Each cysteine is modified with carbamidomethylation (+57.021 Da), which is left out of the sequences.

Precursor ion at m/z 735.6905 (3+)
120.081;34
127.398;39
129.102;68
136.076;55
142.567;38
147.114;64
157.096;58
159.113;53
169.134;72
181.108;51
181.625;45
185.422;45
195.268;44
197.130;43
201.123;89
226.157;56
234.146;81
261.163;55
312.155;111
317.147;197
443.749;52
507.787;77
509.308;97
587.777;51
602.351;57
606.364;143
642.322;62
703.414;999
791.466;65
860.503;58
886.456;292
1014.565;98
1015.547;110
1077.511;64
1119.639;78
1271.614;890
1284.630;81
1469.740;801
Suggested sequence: SLYTSVDPAPPSGESDVENLK - fairly high, 90%
Chemical formula: C95H149N23O37
Calculated mass: 2204.0485 Da
Error: +0.5 ppm
Share of listed intensity explained: 27%
Bonds covered: 6 of 20
Protein match: Deoxyhypusine hydroxylase (LOC113492078, A0A7E5VA62)
Organism: Trichoplusia ni
Measured neutral mass: 2204.050 Da
Order not fixed by the main ion series: S1-L2, Y3-A9, S12-D16, V17-L20
Explained peaks:
120.081;34 ?
127.398;39 ?
129.102;68 y_1-H2O
136.076;55 imm(Y)
142.567;38 ?
147.114;64 y_1
157.096;58 ?
159.113;53 ?
169.134;72 ?
181.108;51 ?
181.625;45 ?
185.422;45 ?
195.268;44 ?
197.130;43 ?
201.123;89 b_2
226.157;56 ?
234.146;81 ?
261.163;55 ?
312.155;111 internal-VDP
317.147;197 ?
443.749;52 ?
507.787;77 ?
509.308;97 ?
587.777;51 y_11++
602.351;57 y_5
606.364;143 ?
642.322;62 ?
703.414;999 ?
791.466;65 ?
860.503;58 ?
886.456;292 ?
1014.565;98 ?
1015.547;110 ?
1077.511;64 y_10
1119.639;78 ?
1271.614;890 y_12
1284.630;81 ?
1469.740;801 ?

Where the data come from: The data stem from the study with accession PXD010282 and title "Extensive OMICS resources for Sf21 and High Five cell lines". Species listed for the study: Spodoptera frugiperda and Trichoplusia ni. The proteins had been digested by trypsin. The software merged each recognised isotope cluster into one peak at charge 1.